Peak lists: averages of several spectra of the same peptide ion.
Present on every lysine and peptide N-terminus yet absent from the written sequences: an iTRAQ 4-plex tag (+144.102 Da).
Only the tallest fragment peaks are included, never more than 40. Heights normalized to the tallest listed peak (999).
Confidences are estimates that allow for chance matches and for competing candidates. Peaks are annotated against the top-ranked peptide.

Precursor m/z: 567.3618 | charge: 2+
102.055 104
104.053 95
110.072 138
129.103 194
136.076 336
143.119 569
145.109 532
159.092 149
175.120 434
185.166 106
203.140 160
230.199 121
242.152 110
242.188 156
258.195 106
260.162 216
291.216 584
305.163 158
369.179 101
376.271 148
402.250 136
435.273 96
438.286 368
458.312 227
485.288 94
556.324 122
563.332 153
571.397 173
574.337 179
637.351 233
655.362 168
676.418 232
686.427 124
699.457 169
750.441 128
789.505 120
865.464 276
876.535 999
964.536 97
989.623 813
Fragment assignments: {"175.120": "y1 +R", "435.273": "y3 +IF", "563.332": "y4 +Q", "676.418": "y5 +I", "789.505": "y6 +L", "876.535": "y7 +S", "258.195": "b1 +I", "458.312": "b3 +SL", "571.397": "b4 +I", "699.457": "b5 +Q", "305.163": "y2-NH3", "230.199": "a1", "145.109": "tag ion"}
Call: ISLIQIFR
Reliability: high
Mods: only the fixed ones
Calculated monoisotopic mass: 1132.7090 Da
Explained intensity: 37%
Stretches of unproven order: I6-F7

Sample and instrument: Sample source (organism): Plasmodium falciparum. The method of fragmentation was HCD.